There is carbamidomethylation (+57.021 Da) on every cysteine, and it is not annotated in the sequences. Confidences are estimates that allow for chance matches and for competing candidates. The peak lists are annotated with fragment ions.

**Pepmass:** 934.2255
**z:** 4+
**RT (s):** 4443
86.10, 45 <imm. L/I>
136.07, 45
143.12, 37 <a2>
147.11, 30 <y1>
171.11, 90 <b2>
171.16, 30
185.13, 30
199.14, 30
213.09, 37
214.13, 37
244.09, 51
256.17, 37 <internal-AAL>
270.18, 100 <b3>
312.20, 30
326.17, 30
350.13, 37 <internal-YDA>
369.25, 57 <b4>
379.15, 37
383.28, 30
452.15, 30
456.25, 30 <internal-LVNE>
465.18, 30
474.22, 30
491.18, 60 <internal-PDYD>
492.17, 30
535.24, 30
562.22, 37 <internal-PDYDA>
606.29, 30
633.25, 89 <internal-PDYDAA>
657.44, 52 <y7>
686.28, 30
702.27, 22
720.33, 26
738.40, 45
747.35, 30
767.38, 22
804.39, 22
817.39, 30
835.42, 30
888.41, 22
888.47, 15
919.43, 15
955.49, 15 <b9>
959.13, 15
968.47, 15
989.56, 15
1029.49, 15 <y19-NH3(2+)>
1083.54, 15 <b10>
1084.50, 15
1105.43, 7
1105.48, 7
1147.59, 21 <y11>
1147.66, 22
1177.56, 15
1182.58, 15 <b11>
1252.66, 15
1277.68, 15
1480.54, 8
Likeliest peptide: AVVVIDENDQVVYSQLVNEITEEPDYDAALAALK, strong
Theoretical neutral mass: 3732.8622 Da
Bond coverage: 9 of 33
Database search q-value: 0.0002
Neutral mass: 3732.873 Da
Residues the ladder does not order: A1-V2, I5-D9, V12-E23, P24-D27, A28-L33

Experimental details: The proteins underwent trypsin digestion.